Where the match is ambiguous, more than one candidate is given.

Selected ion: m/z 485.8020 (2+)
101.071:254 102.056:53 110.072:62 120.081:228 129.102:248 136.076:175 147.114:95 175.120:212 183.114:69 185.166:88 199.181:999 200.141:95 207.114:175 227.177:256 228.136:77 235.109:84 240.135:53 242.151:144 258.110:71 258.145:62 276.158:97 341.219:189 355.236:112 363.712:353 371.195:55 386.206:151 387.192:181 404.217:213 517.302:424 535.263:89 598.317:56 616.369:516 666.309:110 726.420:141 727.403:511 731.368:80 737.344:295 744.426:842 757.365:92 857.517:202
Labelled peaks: {"y1 +K": 147.114, "y2 +E": 276.158, "y3 +Q": 404.217, "y4 +I": 517.302, "y5 +V": 616.369, "y6 +Q": 744.426, "y7 +L": 857.517, "b2 +LL": 227.177, "b3 +Q": 355.236, "y1-H2O": 129.102, "y2-H2O": 258.145, "y3-H2O": 386.206, "y3-NH3": 387.192, "y6-H2O": 726.420, "y6-NH3": 727.403, "y6-H2O++": 363.712, "a2": 199.181, "internal QV-CO": 200.141, "internal QV": 228.136, "internal LQ": 242.151, "internal QE": 258.110, "internal LQV": 341.219, "internal IQE": 371.195, "imm. Q": 101.071, "imm. E": 102.056}
Candidates:
  LLQVIQEK (confidence 99%)
Mods: none | Monoisotopic mass: 969.5859 Da | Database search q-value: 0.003 | Precursor neutral mass: 969.589 Da

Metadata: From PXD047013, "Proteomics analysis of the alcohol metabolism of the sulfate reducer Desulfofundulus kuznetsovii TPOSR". Sample from Desulfofundulus sp. TPOSR. Conditions of this sample: strain: TPOSR (DSM 110707); genome: GCF_011393055.1; material: cells; treatment: lactate (20 mM) as electron donor; time: mid-exponential phase. Digestion was done with trypsin. Precursors were fragmented using HCD; instrument: Orbitrap Exploris 480.